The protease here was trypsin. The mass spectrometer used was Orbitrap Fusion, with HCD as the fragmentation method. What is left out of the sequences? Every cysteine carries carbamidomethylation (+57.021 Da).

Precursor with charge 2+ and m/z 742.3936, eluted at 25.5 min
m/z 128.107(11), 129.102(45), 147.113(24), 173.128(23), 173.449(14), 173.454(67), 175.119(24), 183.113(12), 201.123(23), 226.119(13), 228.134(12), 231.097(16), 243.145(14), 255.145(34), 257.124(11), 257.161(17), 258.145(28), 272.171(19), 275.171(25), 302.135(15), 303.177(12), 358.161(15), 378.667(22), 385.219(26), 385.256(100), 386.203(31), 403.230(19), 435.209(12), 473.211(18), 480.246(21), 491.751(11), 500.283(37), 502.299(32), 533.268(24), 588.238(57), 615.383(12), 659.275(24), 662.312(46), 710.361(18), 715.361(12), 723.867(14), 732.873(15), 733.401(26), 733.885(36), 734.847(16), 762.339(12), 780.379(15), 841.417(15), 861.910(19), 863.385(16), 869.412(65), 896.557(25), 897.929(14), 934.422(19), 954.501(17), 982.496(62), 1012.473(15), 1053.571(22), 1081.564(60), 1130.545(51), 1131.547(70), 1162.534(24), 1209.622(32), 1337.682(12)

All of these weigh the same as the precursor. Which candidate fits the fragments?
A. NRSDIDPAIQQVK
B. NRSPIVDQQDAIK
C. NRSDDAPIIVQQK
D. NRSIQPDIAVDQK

C, peptide NRSDDAPIIVQQK. For the b and y ions, the match counts are 9 for A, 2 for B, 17 for C and 4 for D.

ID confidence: fairly high, 90%
Identified fragments:
129.102: y1-H2O
147.113: y1
257.161: y2-H2O
258.145: y2-NH3
275.171: y2
378.667: b7 2+
385.219: y3-H2O
386.203: y3-NH3
403.230: y3
435.209: b8 2+
473.211: b4
491.751: b9 2+
502.299: y4
588.238: b5
615.383: y5
659.275: b6
733.885: precursor-NH3 2+
841.417: a8
869.412: b8
896.557: y8
954.501: a9
982.496: b9
1053.571: a10
1081.564: b10
1209.622: b11
1337.682: b12